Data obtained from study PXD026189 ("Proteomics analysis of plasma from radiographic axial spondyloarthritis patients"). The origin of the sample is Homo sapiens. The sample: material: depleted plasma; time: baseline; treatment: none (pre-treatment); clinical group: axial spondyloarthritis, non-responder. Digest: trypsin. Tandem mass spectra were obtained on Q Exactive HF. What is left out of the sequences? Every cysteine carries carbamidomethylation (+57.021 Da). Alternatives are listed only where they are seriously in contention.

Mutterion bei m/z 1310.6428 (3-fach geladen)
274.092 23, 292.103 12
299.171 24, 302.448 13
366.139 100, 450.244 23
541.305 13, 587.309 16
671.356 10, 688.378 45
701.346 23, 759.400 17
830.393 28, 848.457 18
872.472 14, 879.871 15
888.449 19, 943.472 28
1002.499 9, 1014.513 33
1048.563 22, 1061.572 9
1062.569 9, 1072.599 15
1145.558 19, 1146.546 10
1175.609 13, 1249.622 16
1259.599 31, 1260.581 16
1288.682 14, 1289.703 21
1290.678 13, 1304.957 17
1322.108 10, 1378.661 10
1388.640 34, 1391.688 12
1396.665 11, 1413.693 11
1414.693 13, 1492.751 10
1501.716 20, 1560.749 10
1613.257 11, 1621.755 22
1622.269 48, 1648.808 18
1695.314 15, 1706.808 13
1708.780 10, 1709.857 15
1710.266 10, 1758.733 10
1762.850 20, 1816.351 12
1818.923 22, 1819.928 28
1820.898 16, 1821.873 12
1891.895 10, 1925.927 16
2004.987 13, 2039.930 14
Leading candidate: NAIGGKFPLYNLGFGNNLNYNFLENMALENHGFAR (firm)
Modified residues: none
Formula: C179H261N49O50S
Monoisotopic mass: 3928.9108 Da
Intensity explained: 49%
Bonds covered: 20 of 34
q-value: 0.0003
Source protein: Inter-alpha-trypsin inhibitor heavy chain H3 (ITIH3, Q06033)
Measured neutral mass: 3928.907 Da
Residues the ladder does not order: N1-I3, G4-K6, P8-Y10, G13-L18, G32-R35
Identified fragments: b_3 at 299.171, y_4 at 450.244, b_6 at 541.305, y_5 at 587.309, b_7-NH3 at 671.356, b_7 at 688.378, y_6 at 701.346, y_7 at 830.393, y_8 at 943.472, y_9 at 1014.513, b_10 at 1061.572, b_10 isotope at 1062.569, y_10 at 1145.558, b_11 at 1175.609, y_11 at 1259.599, b_12 at 1288.682, prec-NH3+++ at 1304.957, y_12 at 1388.640, y_13 at 1501.716, y_28-NH3++ at 1613.257, y_28++ at 1621.755, y_28++ isotope at 1622.269, y_14 at 1648.808, y_29++ at 1695.314, y_15 at 1762.850, y_32++ at 1816.351, y_16 at 1925.927, y_17 at 2039.930